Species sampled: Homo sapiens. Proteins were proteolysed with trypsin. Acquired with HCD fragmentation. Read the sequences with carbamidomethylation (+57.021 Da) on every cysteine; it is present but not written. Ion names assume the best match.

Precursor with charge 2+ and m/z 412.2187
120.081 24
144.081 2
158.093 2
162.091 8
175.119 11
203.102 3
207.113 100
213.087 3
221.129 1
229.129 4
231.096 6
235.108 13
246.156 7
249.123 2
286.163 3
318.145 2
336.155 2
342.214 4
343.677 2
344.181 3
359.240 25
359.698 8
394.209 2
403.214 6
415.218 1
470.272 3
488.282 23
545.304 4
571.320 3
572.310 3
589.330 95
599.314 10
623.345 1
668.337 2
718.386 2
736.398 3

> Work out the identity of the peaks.
y1: 175.119
y2: 246.156
y3: 359.240
y4: 488.282
y5: 589.330
y6: 736.398
b2: 235.108
b3: 336.155
y1-NH3: 158.093
y2-NH3: 229.129
y3-NH3: 342.214
y4-H2O: 470.272
y5-H2O: 571.320
y5-H2O++: 286.163
y6-H2O: 718.386
y6-H2O++: 359.698
b3-H2O: 318.145
a2: 207.113
precursor-H2O++: 403.214
int(TE-CO): 203.102
int(TE-H2O): 213.087
int(FT-CO): 221.129
int(TE): 231.096
int(FT): 249.123
int(TEL): 344.181
int(TELA): 415.218
imm(F): 120.081

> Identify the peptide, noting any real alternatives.
1. SFTELAR (99%)

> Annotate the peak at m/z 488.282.
The ion y4 gives the peak at m/z 488.282; it corresponds to the last 4 residues (ELAR), charge 1+.

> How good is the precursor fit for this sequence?
The mass error is -0.9 ppm, as the calculated m/z is 412.2191.